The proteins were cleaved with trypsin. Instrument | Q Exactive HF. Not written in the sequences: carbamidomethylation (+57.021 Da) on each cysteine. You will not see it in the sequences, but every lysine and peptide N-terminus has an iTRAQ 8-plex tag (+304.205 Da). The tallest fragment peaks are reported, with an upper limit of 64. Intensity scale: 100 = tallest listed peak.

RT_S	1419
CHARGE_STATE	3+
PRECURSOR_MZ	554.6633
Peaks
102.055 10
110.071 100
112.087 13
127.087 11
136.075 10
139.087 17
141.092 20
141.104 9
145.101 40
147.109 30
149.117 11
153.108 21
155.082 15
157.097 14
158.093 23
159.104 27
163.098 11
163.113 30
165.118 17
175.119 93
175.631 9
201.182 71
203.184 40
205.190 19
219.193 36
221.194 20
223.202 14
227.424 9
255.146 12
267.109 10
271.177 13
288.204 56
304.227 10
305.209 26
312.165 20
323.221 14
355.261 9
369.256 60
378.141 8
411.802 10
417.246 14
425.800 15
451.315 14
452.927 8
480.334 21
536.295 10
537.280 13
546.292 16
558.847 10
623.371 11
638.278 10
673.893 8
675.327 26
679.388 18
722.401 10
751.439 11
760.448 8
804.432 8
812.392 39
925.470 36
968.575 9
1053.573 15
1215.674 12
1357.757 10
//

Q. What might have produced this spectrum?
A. KLHEEELR
Confidence in the match: near certain

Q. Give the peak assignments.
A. 102.055: immonium E, 110.071: immonium H, 112.087: immonium R-17, 158.093: y1-17, 175.119: y1, 267.109: internal-HE, 271.177: y2-17, 288.204: y2, 305.209: whole tag, 369.256: b1^2+, 417.246: y3, 425.800: b2^2+, 546.292: y4, 558.847: b4^2+, 623.371: b5^2+, 675.327: y5, 679.388: b6-17^2+, 812.392: y6, 925.470: y7, 1357.757: b6-17

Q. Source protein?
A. IF rod domain-containing protein (A0A8C2NGJ6), residues 280 to 287; it is shared, with other genes numbering 1.

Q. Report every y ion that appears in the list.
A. y1, y2, y3, y4, y5, y6 and y7.

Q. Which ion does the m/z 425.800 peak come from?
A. The ion b2^2+ gives the peak at m/z 425.800; it corresponds to the first 2 residues (KL), charge 2+.

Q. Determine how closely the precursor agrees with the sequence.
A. The calculated m/z is 554.6647, so the error is -2.5 ppm.